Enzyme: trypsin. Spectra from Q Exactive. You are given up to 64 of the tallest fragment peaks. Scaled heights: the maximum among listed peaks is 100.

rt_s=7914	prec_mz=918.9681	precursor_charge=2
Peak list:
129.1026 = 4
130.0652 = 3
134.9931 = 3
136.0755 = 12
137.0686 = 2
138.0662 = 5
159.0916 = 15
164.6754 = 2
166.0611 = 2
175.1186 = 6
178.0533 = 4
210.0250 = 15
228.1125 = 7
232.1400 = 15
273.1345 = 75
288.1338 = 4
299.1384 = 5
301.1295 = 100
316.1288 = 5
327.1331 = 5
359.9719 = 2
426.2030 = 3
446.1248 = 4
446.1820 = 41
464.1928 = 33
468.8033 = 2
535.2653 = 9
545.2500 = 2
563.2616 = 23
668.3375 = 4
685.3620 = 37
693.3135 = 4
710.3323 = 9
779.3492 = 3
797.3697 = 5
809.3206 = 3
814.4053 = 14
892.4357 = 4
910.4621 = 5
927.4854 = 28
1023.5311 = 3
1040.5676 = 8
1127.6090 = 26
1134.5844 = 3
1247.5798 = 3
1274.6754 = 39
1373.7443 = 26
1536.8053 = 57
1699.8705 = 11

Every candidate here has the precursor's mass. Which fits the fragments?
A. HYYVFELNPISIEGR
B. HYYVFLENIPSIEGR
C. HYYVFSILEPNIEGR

The peptide is HYYVFSILEPNIEGR (C).

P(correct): 0.99
Peak labels:
301.1295	b2
273.1345	a2
1536.8053	y13
446.1820	b3-18
1274.6754	y11
685.3620	y6
464.1928	b3
927.4854	y8
1373.7443	y12
1127.6090	y10
563.2616	b4
232.1400	y2
814.4053	y7
136.0755	imm(Y)
1699.8705	y14
710.3323	b5
535.2653	a4
1040.5676	y9
175.1186	y1
327.1331	int YY
299.1384	int YY-28
797.3697	b6
892.4357	b7-18
668.3375	y6-17
1023.5311	b8
779.3492	b6-18
426.2030	int YYV
545.2500	b4-18